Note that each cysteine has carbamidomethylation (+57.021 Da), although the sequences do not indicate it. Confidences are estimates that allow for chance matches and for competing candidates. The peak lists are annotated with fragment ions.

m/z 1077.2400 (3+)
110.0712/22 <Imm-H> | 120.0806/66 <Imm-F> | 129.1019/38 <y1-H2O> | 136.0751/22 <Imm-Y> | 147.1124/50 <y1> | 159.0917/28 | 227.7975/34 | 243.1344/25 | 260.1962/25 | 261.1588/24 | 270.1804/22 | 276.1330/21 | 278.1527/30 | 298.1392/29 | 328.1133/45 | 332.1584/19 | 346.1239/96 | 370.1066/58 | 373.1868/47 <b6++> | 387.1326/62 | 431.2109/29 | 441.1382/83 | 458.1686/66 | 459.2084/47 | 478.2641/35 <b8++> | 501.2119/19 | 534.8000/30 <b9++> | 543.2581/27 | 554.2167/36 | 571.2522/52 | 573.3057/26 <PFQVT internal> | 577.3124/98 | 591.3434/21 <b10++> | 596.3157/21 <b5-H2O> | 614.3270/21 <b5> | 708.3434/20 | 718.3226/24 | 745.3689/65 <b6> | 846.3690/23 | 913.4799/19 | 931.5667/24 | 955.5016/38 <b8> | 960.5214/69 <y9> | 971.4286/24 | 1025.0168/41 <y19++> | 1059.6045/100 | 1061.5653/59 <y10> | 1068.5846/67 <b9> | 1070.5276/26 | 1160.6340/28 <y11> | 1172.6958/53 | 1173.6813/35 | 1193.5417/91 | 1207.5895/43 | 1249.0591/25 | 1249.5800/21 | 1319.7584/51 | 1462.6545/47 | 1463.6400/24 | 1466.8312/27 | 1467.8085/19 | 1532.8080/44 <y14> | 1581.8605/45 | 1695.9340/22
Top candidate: HIYSLMPLLLEAQSTPFQVTPSTMANIVK - 90%
Modifications: none
Elemental formula: C147H237N35O42S2
Theoretical neutral mass: 3228.6927 Da
Precursor error: +1.7 ppm
Matched intensity: 32%
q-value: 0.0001
From protein: CDK2-associated and cullin domain-containing protein 1 (Cacul1, Q8R0X2)
Taxon: Mus musculus
Stretches of unproven order: H1-L5, P7-L8, E11-T15, P16-Q18, P21-V28

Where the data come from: Sample source (organism): Mus musculus. Digestion of the proteins employed trypsin. Mass spectrometer: Orbitrap Exploris 480. Fragmentation method: HCD.